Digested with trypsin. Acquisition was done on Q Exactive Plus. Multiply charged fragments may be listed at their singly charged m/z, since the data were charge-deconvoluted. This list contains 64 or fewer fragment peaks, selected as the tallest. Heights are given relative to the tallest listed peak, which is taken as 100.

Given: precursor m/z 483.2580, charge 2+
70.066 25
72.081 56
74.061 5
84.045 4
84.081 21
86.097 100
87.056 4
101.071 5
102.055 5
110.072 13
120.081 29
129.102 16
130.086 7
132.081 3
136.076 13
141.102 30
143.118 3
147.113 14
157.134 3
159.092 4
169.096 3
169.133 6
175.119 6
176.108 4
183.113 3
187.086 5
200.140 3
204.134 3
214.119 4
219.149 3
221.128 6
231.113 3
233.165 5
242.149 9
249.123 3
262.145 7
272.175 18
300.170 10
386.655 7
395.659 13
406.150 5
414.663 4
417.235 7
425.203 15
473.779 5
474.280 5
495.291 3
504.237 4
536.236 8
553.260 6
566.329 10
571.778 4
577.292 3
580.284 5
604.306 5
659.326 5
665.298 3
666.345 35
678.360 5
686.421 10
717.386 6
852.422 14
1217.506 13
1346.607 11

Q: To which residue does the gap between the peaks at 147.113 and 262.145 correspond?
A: The distance between the peaks is 115.032, which fits the residue mass of aspartate (D), 115.027.

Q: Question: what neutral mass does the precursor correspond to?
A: Multiplying (m/z − 1.00728) by 2 gives a neutral mass of 964.501 Da.

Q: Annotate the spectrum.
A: 147.113: y1; 262.145: y2; 425.203: y3; 553.260: y4; 666.345: y5; 852.422: y6; 300.170: b2; 129.102: y1-18; 130.086: y1-17; 536.236: y4-17; 272.175: a2; 84.045: Imm-Q-17; 84.081: Imm-K-17; 86.097: Imm-L/I; 101.071: Imm-Q; 136.076: Imm-Y; 159.092: Imm-W

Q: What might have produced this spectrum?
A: {"LWLQYDK": 0.99}

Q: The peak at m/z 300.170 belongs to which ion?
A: m/z 300.170 is identified as b2, representing the first 2 residues (LW), charge 1+.

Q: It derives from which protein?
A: Xylan alpha-1,2-glucuronidase (SAMN05444388_12217, A0A1M5W2L5), residues 25 to 31.

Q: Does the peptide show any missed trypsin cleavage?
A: It has none.

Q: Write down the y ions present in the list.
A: y1, y2, y3, y4, y5 and y6.